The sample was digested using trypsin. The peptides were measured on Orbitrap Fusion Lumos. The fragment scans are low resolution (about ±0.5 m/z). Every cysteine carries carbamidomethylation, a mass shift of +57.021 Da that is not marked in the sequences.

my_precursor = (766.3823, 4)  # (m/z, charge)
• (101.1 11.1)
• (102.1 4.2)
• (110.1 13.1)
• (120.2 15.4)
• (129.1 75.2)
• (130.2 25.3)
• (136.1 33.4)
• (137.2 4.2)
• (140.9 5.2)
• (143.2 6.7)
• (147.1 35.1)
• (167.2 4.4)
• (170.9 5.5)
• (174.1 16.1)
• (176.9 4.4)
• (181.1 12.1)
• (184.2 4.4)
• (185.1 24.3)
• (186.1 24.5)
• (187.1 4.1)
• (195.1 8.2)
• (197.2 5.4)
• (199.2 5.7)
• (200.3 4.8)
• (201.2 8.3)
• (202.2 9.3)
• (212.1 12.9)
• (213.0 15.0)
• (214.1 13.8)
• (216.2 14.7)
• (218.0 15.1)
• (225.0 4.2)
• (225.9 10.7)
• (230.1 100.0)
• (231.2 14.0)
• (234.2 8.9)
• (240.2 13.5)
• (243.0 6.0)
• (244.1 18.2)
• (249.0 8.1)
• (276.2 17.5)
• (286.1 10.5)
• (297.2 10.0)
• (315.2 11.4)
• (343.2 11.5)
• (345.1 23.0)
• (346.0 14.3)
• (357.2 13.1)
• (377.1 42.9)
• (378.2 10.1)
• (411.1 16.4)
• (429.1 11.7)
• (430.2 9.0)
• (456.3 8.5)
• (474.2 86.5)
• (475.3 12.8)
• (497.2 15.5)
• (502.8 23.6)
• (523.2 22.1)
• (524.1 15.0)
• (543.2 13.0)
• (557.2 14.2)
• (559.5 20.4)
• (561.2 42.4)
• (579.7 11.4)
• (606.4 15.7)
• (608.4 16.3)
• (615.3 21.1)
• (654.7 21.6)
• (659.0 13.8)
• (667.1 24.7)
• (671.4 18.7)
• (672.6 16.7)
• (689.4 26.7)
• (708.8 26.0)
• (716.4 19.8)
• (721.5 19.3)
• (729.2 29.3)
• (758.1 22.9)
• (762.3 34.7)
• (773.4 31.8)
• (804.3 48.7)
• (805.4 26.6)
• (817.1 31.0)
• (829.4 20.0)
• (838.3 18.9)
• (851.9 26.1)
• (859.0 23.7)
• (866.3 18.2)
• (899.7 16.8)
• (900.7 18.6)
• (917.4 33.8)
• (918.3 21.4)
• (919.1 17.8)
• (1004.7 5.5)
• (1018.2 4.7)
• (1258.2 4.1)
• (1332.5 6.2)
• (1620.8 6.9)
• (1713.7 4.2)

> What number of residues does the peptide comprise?
The peptide is 26 residues long.

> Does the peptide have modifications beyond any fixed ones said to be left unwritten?
No modification to report.

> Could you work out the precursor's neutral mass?
The neutral mass is 3061.500 Da, from (m/z − 1.00728) × 4.

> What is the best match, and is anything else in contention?
1) DNFYQHNVEKLENVSQLSLDKSPTEK	very strong, 99%

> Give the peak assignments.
[(110.1, "H immonium"), (120.2, "F immonium"), (129.1, "y1-H2O"), (136.1, "Y immonium"), (147.1, "y1"), (202.2, "a2"), (212.1, "b2-H2O"), (213.0, "b2-NH3"), (230.1, "b2"), (276.2, "y2"), (345.1, "y6++"), (377.1, "y3 or b3"), (474.2, "y4"), (475.3, "y4 isotope"), (502.8, "y9++"), (523.2, "b4-NH3"), (543.2, "y5-H2O"), (559.5, "y10++"), (561.2, "y5"), (671.4, "y6-H2O"), (689.4, "y6"), (716.4, "y13++ or b18+++"), (773.4, "y14++"), (804.3, "y7"), (838.3, "y15++"), (866.3, "b14++"), (917.4, "y8"), (918.3, "y8 isotope"), (1004.7, "y9"), (1018.2, "b8"), (1332.5, "y12"), (1713.7, "b14-NH3")]

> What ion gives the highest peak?
The signal at m/z 230.1 corresponds to b2, namely the first 2 residues (DN), charge 1+.